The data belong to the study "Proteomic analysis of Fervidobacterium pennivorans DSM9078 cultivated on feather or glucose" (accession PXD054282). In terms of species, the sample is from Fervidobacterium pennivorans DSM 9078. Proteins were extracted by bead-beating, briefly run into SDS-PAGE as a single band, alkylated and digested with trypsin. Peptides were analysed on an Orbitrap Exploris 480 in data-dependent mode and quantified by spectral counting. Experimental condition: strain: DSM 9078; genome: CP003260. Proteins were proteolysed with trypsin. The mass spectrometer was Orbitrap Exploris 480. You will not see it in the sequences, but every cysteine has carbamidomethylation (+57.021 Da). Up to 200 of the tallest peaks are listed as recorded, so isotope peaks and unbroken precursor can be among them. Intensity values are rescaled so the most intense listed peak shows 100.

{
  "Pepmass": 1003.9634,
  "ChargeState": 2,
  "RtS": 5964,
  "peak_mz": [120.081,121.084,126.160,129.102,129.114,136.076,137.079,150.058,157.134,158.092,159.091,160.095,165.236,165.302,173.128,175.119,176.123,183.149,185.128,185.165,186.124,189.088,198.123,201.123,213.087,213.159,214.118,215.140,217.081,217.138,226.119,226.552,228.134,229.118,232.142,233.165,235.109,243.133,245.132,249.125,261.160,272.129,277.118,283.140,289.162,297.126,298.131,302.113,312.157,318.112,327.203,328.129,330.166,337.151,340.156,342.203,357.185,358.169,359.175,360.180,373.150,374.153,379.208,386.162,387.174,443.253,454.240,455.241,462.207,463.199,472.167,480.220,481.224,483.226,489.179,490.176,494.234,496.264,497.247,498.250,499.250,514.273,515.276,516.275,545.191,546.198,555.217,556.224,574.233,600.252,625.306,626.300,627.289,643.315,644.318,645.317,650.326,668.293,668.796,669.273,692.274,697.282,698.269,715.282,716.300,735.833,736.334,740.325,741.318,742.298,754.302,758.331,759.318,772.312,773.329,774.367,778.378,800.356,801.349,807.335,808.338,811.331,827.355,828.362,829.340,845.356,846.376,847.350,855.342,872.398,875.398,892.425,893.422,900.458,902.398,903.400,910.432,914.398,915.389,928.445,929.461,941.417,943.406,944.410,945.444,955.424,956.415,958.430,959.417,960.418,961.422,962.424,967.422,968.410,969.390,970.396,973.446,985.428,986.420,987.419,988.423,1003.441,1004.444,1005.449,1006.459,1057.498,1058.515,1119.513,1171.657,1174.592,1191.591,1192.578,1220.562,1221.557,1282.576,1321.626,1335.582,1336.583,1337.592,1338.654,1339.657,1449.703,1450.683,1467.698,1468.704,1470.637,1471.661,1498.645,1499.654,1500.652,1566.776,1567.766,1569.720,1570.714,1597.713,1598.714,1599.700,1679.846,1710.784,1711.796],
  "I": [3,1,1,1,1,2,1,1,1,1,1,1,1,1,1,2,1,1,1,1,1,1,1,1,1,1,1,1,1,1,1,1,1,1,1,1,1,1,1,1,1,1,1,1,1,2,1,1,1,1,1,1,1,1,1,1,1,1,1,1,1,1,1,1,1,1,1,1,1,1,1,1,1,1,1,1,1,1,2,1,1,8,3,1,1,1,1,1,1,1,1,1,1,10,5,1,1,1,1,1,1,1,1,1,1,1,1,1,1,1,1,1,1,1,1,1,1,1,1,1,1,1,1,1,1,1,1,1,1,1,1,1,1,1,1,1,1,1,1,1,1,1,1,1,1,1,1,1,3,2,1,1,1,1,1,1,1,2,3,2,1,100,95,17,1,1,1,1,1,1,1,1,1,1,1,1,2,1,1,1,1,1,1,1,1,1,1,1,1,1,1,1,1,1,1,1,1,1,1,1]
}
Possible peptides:
- SELSNLFHEYDYVIFM (prob. 0.99)
Molecular formula: C94H131N19O28S
Theoretical neutral mass: 2005.9132 Da
Precursor mass error: -0.5 ppm
Organism: Fervidobacterium pennivorans
Residues whose order the peaks leave open: S1-E2, S4-H8
Peak assignments:
imm. F: 120.081
imm. Y: 136.076
y2: 297.126
b11: 1335.582
b12: 1498.645
b3: 330.166
b12 M+1: 1499.654
b13: 1597.713
b11 M+1: 1336.583
b13 M+1: 1598.714
y1: 150.058
b9: 1057.498
b2: 217.081
b12 M+2: 1500.652
b12-NH3^2: 741.318
b11^2: 668.293
b11 M+2: 1337.592
b8: 928.445
y2 M+1: 298.131
b10: 1220.562
imm. F M+1: 121.084
b11^2 M+1: 668.796
b6-NH3: 627.289
b14: 1710.784
a13: 1569.720
b14 M+1: 1711.796
a2: 189.088
b3-H2O: 312.157
a13 M+1: 1570.714
b7-NH3: 774.367
b10 M+1: 1221.557
b8-H2O: 910.432
imm. Y M+1: 137.079
a8: 900.458